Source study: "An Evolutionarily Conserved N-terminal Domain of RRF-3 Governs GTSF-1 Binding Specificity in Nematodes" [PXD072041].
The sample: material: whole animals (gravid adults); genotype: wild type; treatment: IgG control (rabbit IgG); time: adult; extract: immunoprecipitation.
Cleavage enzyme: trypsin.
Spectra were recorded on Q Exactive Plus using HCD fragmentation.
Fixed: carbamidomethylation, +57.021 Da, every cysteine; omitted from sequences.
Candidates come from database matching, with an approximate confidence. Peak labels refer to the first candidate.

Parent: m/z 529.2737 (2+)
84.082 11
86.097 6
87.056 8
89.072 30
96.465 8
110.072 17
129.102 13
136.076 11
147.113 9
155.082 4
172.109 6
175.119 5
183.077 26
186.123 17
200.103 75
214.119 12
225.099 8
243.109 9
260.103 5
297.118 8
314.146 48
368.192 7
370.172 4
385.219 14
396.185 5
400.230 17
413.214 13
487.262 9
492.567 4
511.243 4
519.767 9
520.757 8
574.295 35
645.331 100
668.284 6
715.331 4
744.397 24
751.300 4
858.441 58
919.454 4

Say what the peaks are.
* 645.33 = y7
* 200.10 = b2
* 858.44 = y9
* 314.15 = b3
* 574.30 = y6
* 183.08 = b2-NH3
* 744.40 = y8
* 400.23 = y4
* 186.12 = internal NV-CO
* 385.22 = a4
* 413.21 = b4
* 214.12 = internal NV
* 243.11 = internal QN
* 487.26 = y5
* 520.76 = precursor-NH3++
* 87.06 = imm(N)
* 297.12 = b3-NH3
* 172.11 = a2
* 396.19 = b4-NH3
* 175.12 = y1
* 155.08 = internal PG

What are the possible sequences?
AQNVASSPGAR [high, 99%]

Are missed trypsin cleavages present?
It has none.